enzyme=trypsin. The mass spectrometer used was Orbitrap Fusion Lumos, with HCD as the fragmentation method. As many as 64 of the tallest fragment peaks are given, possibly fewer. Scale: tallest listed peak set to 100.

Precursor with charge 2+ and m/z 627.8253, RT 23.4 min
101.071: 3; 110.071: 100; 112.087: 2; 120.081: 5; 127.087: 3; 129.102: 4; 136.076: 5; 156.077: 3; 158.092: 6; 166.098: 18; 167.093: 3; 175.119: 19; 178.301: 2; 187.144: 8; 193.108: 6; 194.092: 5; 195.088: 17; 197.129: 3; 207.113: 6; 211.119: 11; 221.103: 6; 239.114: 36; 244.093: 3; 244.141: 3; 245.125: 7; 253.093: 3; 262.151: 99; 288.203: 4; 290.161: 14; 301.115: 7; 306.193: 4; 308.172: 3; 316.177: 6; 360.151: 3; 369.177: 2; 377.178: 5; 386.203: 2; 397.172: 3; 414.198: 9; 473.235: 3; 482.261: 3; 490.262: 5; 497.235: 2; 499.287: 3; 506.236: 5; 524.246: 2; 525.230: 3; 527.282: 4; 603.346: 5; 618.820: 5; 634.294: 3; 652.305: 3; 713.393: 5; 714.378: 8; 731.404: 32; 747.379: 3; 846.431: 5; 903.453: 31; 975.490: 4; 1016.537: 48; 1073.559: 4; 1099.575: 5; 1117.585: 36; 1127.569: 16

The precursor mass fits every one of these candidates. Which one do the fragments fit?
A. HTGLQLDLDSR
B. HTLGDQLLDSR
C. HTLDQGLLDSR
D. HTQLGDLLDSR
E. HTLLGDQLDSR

B fits best. For the b and y ions, the match counts are 8 for A, 13 for B, 10 for C, 9 for D and 8 for E.

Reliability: 0.99
Annotation: y1 = 175.12, y2 = 262.15, y3 = 377.18, y4 = 490.26, y5 = 603.35, y6 = 731.40, y7 = 846.43, y8 = 903.45, y9 = 1016.54, y10 = 1117.59, b2 = 239.11, b5 = 524.25, b6 = 652.31, y1-NH3 = 158.09, y2-H2O = 244.14, y2-NH3 = 245.13, y3-NH3 = 360.15, y4-NH3 = 473.24, y6-H2O = 713.39, y6-NH3 = 714.38, y10-H2O = 1099.58, b2-H2O = 221.10, b5-H2O = 506.24, b6-H2O = 634.29, b7-H2O = 747.38, b9-H2O = 975.49, a2 = 211.12, parent-H2O^2 = 618.82, int(DQ) = 244.09, int(GDQ) = 301.12, int(LGDQ) = 414.20, Imm-Q = 101.07, Imm-H = 110.07, Imm-R-NH3 = 112.09